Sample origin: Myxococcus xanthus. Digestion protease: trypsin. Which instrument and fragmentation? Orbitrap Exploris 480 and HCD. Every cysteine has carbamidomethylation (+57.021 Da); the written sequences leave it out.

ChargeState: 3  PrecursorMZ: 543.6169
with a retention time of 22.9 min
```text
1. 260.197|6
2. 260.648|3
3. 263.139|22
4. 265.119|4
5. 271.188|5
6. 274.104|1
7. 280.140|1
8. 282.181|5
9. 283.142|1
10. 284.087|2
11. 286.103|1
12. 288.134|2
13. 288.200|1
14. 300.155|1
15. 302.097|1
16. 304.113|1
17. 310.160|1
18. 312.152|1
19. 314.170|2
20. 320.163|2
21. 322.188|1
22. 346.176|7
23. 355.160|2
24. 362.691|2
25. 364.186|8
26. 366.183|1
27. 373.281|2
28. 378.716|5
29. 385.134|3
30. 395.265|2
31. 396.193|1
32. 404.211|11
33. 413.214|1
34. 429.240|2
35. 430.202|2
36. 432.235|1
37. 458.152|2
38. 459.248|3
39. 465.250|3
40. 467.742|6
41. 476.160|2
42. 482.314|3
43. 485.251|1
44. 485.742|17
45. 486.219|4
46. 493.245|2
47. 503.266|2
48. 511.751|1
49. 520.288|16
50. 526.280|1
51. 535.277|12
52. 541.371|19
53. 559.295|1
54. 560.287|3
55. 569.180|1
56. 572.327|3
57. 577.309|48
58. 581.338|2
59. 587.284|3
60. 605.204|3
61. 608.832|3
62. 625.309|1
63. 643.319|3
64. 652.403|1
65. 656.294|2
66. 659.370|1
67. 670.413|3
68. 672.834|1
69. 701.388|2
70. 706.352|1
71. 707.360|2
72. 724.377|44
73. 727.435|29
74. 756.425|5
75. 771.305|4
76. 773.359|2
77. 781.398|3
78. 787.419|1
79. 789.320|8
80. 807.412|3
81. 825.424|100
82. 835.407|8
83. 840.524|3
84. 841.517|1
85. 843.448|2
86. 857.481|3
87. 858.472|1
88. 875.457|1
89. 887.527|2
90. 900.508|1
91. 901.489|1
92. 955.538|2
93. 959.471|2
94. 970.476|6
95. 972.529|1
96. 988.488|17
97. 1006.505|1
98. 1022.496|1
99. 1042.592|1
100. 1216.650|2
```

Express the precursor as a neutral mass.
1627.829 Da; that is (m/z − 1.00728) times 3.

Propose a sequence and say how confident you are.
ALEGDTSDIGEPAILK
Match confidence: almost certain, 99%

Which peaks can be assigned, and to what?
727.44 = y7; 541.37 = y5; 789.32 = b8; 260.20 = y2; 271.19 = y5^2; 486.22 = b5; 840.52 = y8; 670.41 = y6; 373.28 = y3; 314.17 = b3; 955.54 = y9; 656.29 = b7-18; 652.40 = y6-18
Probably co-isolated: VYTFGPTFR (2+), giving 263.14 = b2; 322.19 = y2; 364.19 = b3; 520.29 = y4; 577.31 = y5; 724.38 = y6; 825.42 = y7; 988.49 = y8